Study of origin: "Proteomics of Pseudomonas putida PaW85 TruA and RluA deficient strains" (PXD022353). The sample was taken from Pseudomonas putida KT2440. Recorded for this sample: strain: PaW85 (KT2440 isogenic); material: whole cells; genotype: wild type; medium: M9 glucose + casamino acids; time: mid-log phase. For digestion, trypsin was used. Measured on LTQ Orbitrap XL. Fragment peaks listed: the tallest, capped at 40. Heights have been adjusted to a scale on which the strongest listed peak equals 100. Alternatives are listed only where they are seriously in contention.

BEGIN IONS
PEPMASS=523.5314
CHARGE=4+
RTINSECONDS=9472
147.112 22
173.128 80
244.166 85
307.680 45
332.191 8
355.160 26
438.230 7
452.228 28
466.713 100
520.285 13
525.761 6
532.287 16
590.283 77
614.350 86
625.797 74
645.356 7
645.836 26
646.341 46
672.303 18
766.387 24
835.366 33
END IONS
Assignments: 147.11 y1 +K; 614.35 y5; 307.68 y5^2+; 532.29 b4; 766.39 b6 +FS; 452.23 b7^2+ +H; 525.76 b8^2+ +F; 590.28 b9^2+ +E; 625.80 b10^2+ +A; 355.16 int PEQ
First choice: LRFDFSHFEAVKPEQIK 50%; or LRFDFSHFEAVKPEQLK 50%